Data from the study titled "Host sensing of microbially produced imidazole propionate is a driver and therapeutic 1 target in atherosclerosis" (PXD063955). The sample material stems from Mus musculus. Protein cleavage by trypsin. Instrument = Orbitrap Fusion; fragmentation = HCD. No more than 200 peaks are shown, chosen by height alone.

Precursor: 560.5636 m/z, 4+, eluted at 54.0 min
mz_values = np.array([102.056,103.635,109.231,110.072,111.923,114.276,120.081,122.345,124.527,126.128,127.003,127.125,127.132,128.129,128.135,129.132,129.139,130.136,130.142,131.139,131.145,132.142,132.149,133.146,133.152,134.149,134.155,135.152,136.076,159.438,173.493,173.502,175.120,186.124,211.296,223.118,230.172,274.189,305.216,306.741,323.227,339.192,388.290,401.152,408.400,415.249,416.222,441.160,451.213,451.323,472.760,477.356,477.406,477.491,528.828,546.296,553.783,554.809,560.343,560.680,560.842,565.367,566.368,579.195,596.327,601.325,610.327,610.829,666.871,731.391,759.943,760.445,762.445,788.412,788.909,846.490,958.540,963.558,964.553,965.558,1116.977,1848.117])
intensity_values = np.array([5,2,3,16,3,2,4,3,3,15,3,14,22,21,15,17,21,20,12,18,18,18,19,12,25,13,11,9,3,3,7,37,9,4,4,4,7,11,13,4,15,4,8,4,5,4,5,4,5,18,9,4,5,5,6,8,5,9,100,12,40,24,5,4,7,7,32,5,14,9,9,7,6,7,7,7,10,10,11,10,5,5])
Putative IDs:
1) [TMTpro]-IQSSHSFQLENVNK[TMTpro] - 99%
Monoisotopic mass: 2238.2254 Da
Precursor mass error: -0.0 ppm
Explained intensity: 52%
Backbone bonds with an ion: 8 of 13
From protein: Golgi membrane protein 1 (Golm1, Q91XA2)
Residues: 84-97
Organism: Mus musculus
Neutral mass: 2238.225 Da
Order not fixed by the main ion series: I1-S6
Assigned peaks: 610.327 b8^2, 133.152 reporter ion, 565.367 y2, 127.132 reporter ion, 129.139 reporter ion, 128.129 reporter ion, 130.136 reporter ion, 132.149 reporter ion, 132.142 reporter ion, 131.145 reporter ion, 451.323 y1, 131.139 reporter ion, 129.132 reporter ion, 110.072 immonium H, 128.135 reporter ion, 126.128 reporter ion, 666.871 b9^2, 127.125 reporter ion, 305.216 tag ion, 134.149 reporter ion, 133.146 reporter ion, 130.142 reporter ion, 134.155 reporter ion, 135.152 reporter ion, 731.391 b10^2, 472.760 b6^2, 546.296 b7^2, 788.909 b11^2 M+1, 601.325 b8-H2O^2, 788.412 b11^2, 610.829 b8^2 M+1, 102.056 immonium E, 566.368 y2 M+1, 120.081 immonium F